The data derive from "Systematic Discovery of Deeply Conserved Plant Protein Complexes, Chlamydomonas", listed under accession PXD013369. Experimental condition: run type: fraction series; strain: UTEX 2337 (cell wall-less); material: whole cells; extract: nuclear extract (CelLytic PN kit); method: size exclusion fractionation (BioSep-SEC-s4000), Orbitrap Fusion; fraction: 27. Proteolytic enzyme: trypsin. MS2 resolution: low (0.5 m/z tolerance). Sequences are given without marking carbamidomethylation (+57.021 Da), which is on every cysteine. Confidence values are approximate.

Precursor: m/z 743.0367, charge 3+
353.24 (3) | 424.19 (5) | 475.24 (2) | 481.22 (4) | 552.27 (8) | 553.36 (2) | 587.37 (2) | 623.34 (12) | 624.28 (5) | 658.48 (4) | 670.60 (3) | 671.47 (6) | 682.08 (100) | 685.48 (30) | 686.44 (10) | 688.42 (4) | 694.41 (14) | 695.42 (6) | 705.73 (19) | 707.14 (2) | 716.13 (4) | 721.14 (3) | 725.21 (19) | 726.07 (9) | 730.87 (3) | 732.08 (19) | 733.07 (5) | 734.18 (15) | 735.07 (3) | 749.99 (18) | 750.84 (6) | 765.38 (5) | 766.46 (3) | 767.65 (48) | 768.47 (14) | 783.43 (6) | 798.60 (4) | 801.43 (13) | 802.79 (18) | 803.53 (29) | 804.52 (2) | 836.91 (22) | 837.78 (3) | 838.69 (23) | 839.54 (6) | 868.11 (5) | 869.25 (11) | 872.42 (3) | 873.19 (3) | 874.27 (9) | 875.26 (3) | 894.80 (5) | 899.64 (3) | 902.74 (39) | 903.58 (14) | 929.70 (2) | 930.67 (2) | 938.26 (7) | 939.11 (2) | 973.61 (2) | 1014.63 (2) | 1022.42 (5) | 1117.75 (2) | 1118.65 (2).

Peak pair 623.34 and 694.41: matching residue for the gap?
The distance between the peaks is 71.07, which fits the residue mass of alanine (A), 71.04.

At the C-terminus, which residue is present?
R (arginine).

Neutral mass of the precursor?
That works out to 2226.088 Da: (m/z − 1.00728) × 3.

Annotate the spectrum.
y13++	732.08
y14++ +A	767.65
y15++ +A	802.79
y16++ +A	838.69
y17++ +A	874.27
y18++ +G	902.74
y20++ +AA	973.61
y21+++ +P	682.08
y22+++ +A	705.73
b4	353.24
b5 +A	424.19
b7 +GA	552.27
b8 +A	623.34
b9 +A	694.41
b10 +A	765.38
b7 13C	553.36
b8 13C	624.28
b9 13C	695.42
b10 13C	766.46

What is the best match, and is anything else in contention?
(+42.01)-AAPAAGAAAAPVTDDVDAEAFKR
Reliability: 0.99

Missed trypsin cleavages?
1 skipped, after K22.

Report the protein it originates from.
Ribosomal RNA-processing protein 43 (CHLRE_10g440900v5, A0A2K3DAH0), residues 2 to 24.